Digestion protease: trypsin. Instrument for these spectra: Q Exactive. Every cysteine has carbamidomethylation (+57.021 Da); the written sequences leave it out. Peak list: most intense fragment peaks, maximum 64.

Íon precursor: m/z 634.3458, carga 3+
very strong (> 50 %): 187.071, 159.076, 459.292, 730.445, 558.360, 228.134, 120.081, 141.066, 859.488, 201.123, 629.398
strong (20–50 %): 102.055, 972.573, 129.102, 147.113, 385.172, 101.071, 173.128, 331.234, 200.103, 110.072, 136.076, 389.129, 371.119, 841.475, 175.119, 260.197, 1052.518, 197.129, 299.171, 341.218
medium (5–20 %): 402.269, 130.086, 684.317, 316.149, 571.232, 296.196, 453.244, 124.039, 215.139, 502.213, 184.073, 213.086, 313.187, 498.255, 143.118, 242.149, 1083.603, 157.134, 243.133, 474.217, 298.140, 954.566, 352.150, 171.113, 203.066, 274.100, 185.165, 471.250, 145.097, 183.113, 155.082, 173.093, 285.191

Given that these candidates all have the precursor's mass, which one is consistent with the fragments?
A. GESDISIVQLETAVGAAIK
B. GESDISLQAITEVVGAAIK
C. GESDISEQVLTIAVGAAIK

A. In terms of matched b and y ions, the counts are 14 for A, 10 for B and 11 for C.

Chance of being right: 0.99
Peak assignments:
101.071 Imm-Q
102.055 Imm-E
129.102 y1-H2O
130.086 y1-NH3
143.118 internal AV-CO
145.097 internal TA-CO
147.113 y1
155.082 internal TA-H2O
159.076 a2
171.113 internal AV
173.093 internal TA
173.128 internal IS-CO
183.113 internal IS-H2O
187.071 b2
200.103 internal GAA
201.123 internal IS
203.066 internal SD
215.139 internal LE-CO
228.134 internal VQ
242.149 internal QL
243.133 internal LE
260.197 y2
274.100 b3
298.140 internal SDI-H2O
299.171 internal AVGA
313.187 internal GAAI
316.149 internal SDI
331.234 y3
341.218 internal IVQ
371.119 b4-H2O
389.129 b4
402.269 y4
459.292 y5
474.217 a5
502.213 b5
558.360 y6
571.232 b6-H2O
629.398 y7
684.317 b7-H2O
730.445 y8
841.475 y9-H2O
859.488 y9
954.566 y10-H2O
972.573 y10
1083.603 y11-NH3